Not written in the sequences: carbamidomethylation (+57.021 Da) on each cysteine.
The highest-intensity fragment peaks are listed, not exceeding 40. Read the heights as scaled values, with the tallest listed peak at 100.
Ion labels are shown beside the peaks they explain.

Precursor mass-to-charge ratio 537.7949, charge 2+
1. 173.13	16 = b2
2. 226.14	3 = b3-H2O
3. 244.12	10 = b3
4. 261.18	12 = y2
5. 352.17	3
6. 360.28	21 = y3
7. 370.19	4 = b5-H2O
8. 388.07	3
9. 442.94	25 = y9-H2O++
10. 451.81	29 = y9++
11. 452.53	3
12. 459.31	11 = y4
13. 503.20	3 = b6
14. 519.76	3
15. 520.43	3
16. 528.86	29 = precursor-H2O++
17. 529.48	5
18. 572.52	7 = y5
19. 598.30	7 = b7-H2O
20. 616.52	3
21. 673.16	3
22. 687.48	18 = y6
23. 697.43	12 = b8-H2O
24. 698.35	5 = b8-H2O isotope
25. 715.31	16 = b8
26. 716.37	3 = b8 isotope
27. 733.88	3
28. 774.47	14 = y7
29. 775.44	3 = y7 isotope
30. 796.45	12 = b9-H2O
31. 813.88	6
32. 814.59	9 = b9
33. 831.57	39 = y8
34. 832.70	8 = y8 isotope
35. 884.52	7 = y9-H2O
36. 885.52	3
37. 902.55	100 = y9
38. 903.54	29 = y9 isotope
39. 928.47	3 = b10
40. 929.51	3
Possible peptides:
1. TAAGSDLVVNK, probability 99%
Formula: C45H79N13O17
Mass error: +3.3 ppm
Share of listed intensity explained: 92%
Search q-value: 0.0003
Neutral mass: 1073.575 Da
Order not shown by the fragments: T1-A2

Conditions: Conditions of this sample: material: root nodule bacteroids. Digestion enzyme: trypsin. Setup: LTQ Orbitrap, CID. The fragment scans are low resolution (about ±0.5 m/z).